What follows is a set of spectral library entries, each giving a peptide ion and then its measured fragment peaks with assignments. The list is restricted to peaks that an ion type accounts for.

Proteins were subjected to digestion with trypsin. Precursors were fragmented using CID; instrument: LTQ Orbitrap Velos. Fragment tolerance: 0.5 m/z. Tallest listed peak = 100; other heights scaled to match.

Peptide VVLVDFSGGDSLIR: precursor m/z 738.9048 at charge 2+
312.20	18	b3
411.32	15	b4
488.44	10	y4
526.36	14	b5
603.39	9	y5
639.85	63	y12^2+
660.42	25	y6
673.39	30	b6
717.47	68	y7
760.52	13	b7
804.51	61	y8
817.46	12	b8
934.51	11	y9-17
951.55	42	y9
952.66	10	y9 iso1
989.54	9	b10
1048.53	10	y10-18 or a11
1066.54	100	y10
1067.46	12	y10 iso1
1165.58	43	y11
1189.64	8	b12
1278.73	24	y12
1302.74	15	b13
Match confidence: 0.99

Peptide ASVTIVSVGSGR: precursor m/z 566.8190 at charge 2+
232.11	4	y2
319.18	18	y3
341.24	5	b4-18
376.21	49	y4
444.24	4	a5
454.31	29	b5-18
472.27	24	b5
475.32	17	y5
487.95	7	y10^2+
531.48	4	y11^2+
553.40	17	b6-18
557.58	44	prec-18^2+
562.36	6	y6
640.43	10	b7-18
643.41	6	y7-18
658.44	7	b7
661.44	100	y7
739.42	29	b8-18
757.51	15	b8
774.52	14	y8
796.54	13	b9-18
814.50	16	b9
875.53	15	y9
901.55	7	b10
Match confidence: 0.99

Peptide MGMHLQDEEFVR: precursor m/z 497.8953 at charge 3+
175.05	2	y1
274.22	2	y2
349.68	3	b6^2+
397.84	2	y6^2+
407.30	8	b7^2+
421.25	13	y3
471.77	10	b8^2+
518.47	2	y8^2+
536.35	9	b9^2+
550.32	15	y4
551.35	3	y4 iso1
570.33	2	b5
586.95	4	y9^2+
652.49	9	y10^2+
672.12	15	y11-18^2+
679.36	5	y5
681.01	100	y11^2+
698.31	4	b6
794.39	7	y6
Match confidence: 0.99

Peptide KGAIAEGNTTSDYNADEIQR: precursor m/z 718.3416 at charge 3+
303.13	11	y2
416.29	17	y3
463.53	14	b10-18^2+
504.94	10	y8^2+
506.96	10	b11-18^2+
545.35	19	y4
564.41	8	b12-18^2+
570.36	9	b6
573.43	26	b12^2+
605.74	7	y10^2+
646.07	25	b13-18^2+
655.02	36	b13^2+
660.41	54	y5
661.44	17	y5 iso1
697.88	13	y12-18^2+
706.72	100	y12^2+
731.43	41	y6
732.45	16	y6 iso1
738.63	21	b15-18^2+
741.54	8	b8
747.67	67	b15^2+
842.47	8	b9
845.47	62	y7
846.42	17	y7 iso1
869.67	36	b17^2+
926.25	31	b18^2+
990.26	44	b19^2+
1008.60	19	y8
1145.65	15	b12
1210.68	8	y10
Match confidence: 0.99

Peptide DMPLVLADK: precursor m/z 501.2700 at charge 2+
219.03	14	a2
229.07	6	b2-18
246.99	10	b2
378.50	100	y7^2+
446.39	5	y4
492.50	17	prec-18^2+
545.40	3	y5
755.53	50	y7
Match confidence: 0.99